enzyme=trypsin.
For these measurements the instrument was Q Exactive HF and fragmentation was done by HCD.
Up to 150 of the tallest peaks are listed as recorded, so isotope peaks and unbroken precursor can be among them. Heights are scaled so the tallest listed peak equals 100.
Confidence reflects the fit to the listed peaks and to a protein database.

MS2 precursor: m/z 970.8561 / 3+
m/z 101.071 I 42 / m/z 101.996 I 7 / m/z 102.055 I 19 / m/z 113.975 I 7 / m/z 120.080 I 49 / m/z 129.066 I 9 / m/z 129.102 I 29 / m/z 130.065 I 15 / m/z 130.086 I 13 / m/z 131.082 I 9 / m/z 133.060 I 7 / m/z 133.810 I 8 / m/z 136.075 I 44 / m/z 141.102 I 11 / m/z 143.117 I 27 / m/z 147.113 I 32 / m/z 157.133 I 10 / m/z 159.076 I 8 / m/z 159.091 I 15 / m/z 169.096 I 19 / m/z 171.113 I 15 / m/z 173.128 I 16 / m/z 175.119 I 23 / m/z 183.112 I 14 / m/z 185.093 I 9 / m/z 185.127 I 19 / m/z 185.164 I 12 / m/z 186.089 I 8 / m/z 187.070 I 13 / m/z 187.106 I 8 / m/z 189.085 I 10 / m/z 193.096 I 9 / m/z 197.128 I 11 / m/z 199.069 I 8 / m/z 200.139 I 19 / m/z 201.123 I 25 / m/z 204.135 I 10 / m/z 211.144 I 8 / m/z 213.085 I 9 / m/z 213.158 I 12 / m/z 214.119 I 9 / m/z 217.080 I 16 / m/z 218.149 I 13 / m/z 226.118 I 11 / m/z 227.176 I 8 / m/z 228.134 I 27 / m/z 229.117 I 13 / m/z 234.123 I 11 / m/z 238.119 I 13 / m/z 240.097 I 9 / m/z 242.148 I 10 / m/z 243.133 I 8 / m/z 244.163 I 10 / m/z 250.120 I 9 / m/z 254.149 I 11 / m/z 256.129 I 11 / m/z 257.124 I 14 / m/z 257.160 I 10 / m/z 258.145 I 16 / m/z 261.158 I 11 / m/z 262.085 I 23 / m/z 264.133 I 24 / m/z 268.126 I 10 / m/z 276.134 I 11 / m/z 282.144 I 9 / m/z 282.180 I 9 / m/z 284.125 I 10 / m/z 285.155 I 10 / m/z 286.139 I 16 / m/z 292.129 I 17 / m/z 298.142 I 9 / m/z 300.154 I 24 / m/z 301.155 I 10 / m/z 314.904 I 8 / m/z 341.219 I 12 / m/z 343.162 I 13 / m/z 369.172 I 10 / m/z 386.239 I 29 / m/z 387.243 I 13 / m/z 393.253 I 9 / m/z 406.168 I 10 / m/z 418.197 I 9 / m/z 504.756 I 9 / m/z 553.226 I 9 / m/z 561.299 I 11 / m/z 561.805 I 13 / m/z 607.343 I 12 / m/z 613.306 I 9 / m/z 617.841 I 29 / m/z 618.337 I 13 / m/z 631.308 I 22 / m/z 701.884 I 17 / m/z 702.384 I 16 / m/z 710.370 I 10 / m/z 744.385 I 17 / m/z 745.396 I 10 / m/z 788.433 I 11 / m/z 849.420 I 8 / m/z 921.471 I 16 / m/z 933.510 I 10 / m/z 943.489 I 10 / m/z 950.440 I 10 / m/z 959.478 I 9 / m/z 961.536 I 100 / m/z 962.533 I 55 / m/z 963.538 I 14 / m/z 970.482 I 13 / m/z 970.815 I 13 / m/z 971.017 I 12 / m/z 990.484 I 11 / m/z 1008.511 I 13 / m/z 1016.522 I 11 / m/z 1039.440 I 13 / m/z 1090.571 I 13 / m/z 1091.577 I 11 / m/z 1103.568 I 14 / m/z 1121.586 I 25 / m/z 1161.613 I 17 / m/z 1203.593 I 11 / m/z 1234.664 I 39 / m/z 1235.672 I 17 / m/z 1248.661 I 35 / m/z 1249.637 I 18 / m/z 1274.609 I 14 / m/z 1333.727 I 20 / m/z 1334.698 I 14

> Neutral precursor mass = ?
From (m/z − 1.00728) × 3 we get 2909.546 Da.

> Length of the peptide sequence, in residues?
It has 29 residues.

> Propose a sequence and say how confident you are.
VGALESGHGISLLVSEISAEPGTVFEIAK 99%

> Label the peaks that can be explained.
147.113 y1 | 218.149 y2 | 607.343 y5 | 961.536 y9 | 1090.571 y10 | 1161.613 y11 | 1248.661 y12 | 228.134 b3 | 341.219 b4 | 921.471 b10 | 1008.511 b11 | 504.756 b11(2+) | 1121.586 b12 | 561.299 b12(2+) | 1234.664 b13 | 617.841 b13(2+) | 1333.727 b14 | 130.086 y1-NH3 | 201.123 y2-NH3 | 990.484 b11-H2O | 1103.568 b12-H2O | 701.884 b15-H2O(2+) | 129.102 a2 | 200.139 a3 | 238.119 PGT-H2O internal | 242.148 GAL internal | 256.129 PGT internal | 258.145 GIS internal | 284.125 EPG internal | 631.308 PGTVFE internal | 102.055 imm E | 120.080 imm F | 561.805 b12(2+) 13C | 702.384 b15-H2O(2+) 13C | 962.533 y9 13C | 963.538 y9 13C2 | 1091.577 y10 13C | 1235.672 b13 13C